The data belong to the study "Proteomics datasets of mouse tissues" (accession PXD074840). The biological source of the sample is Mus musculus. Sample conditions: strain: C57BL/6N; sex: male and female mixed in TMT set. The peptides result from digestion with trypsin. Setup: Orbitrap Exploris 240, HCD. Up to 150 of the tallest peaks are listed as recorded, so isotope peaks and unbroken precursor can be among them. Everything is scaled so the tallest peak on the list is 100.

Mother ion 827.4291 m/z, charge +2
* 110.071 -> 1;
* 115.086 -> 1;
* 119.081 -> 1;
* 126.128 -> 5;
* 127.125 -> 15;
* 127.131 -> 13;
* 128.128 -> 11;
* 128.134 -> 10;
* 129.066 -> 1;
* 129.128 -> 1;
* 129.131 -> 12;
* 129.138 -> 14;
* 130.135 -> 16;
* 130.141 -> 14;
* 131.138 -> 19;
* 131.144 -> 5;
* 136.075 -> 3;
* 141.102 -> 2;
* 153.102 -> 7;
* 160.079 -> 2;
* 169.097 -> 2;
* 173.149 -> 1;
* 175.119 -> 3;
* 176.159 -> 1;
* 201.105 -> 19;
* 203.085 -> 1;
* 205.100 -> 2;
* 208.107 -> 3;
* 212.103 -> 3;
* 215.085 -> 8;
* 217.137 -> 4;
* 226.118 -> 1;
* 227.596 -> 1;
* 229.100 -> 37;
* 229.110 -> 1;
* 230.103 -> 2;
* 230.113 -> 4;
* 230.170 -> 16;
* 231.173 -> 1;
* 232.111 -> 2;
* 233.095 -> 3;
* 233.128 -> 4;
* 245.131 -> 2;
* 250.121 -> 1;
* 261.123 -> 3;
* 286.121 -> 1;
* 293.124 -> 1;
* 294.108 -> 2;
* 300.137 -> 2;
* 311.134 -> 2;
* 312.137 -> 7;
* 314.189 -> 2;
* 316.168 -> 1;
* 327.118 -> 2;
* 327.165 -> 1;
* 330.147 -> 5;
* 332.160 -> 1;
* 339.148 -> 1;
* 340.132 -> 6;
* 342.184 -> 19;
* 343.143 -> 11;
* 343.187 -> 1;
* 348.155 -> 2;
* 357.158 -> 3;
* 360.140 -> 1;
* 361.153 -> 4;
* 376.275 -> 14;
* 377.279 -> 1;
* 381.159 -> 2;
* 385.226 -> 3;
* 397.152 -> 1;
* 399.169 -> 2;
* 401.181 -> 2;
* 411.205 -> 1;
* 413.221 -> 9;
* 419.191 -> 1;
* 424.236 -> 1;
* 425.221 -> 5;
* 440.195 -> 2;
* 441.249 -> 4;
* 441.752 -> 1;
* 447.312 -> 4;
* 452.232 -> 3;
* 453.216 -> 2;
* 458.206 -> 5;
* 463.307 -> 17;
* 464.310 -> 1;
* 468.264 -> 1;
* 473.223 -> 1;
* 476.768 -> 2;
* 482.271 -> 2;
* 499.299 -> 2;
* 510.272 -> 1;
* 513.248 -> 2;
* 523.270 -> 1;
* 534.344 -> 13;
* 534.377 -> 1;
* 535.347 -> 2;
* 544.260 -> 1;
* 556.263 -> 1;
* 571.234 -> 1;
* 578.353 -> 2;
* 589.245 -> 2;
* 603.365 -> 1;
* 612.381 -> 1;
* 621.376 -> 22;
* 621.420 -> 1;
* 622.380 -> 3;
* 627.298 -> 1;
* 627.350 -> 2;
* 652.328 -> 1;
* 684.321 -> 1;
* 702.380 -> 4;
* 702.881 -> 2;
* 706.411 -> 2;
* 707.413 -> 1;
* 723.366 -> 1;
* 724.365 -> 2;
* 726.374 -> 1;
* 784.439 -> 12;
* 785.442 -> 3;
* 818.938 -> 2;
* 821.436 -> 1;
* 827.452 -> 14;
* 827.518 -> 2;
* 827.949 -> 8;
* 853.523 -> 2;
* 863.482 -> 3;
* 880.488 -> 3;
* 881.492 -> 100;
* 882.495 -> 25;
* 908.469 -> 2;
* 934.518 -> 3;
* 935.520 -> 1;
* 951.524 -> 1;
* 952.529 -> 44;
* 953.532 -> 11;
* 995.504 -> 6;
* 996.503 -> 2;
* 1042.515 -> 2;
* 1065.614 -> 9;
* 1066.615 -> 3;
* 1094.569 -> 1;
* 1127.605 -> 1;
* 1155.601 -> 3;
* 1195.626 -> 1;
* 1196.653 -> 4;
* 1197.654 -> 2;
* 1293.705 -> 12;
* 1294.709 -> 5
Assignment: MTQPMIAPYSASK[+229.1629]
How sure: 99%
Modifications: a TMT 6/10/11-plex tag on K13; Molecular formula: C70[13C]4H121N16[15N]O21S2; Monoisotopic mass: 1652.8469 Da; Intensity explained: 80%; From protein: 11-beta-hydroxysteroid dehydrogenase 1 (Hsd11b1, P50172); Neutral mass: 1652.844 Da
Annotation: 376.275 is y1 +K[+229.1629]; 463.307 is y2 +S; 534.344 is y3 +A; 621.376 is y4 +S; 784.439 is y5 +Y; 881.492 is y6 +P; 441.249 is y6^2+; 952.529 is y7 +A; 476.768 is y7^2+; 1065.614 is y8 +I; 1196.653 is y9 +M; 1293.705 is y10 +P; 233.095 is b2 +MT; 361.153 is b3 +Q; 458.206 is b4 +P; 589.245 is b5 +M; 603.365 is y4-H2O; 863.482 is y6-H2O; 934.518 is y7-H2O; 702.380 is y11-H2O^2+; 215.085 is b2-H2O; 343.143 is b3-H2O; 440.195 is b4-H2O; 571.234 is b5-H2O; 684.321 is b6-H2O; 205.100 is a2; 141.102 is int. AP-CO; 169.097 is int. AP; 201.105 is int. PM-CO; 212.103 is int. TQ-H2O; 217.137 is int. MI-CO; 226.118 is int. QP; 229.100 is int. PM; 230.113 is int. TQ; 233.128 is int. PY-CO; 245.131 is int. MI; 261.123 is int. PY; 316.168 is int. MIA; 327.165 is int. TQP; 330.147 is int. PYS-H2O; 332.160 is int. APY; 342.184 is int. PMI; 348.155 is int. PYS; 357.158 is int. QPM; 413.221 is int. PMIA; 419.191 is int. APYS; 510.272 is int. PMIAP; 136.075 is immonium Y; 230.170 is cleaved tag; 126.128 is tag reporter; 127.125 is tag reporter; 127.131 is tag reporter; 128.128 is tag reporter; 128.134 is tag reporter; 129.128 is tag reporter; 129.131 is tag reporter; 129.138 is tag reporter; 130.135 is tag reporter; 130.141 is tag reporter; 131.138 is tag reporter; 131.144 is tag reporter; 230.103 is int. PM M+1; 231.173 is cleaved tag M+1; 343.187 is int. PMI M+1; 377.279 is y1 M+1; 441.752 is y6^2+ M+1; 464.310 is y2 M+1; 535.347 is y3 M+1; 622.380 is y4 M+1; 702.881 is y11-H2O^2+ M+1; 785.442 is y5 M+1; 882.495 is y6 M+1; 935.520 is y7-H2O M+1; 953.532 is y7 M+1; 1066.615 is y8 M+1; 1197.654 is y9 M+1; 1294.709 is y10 M+1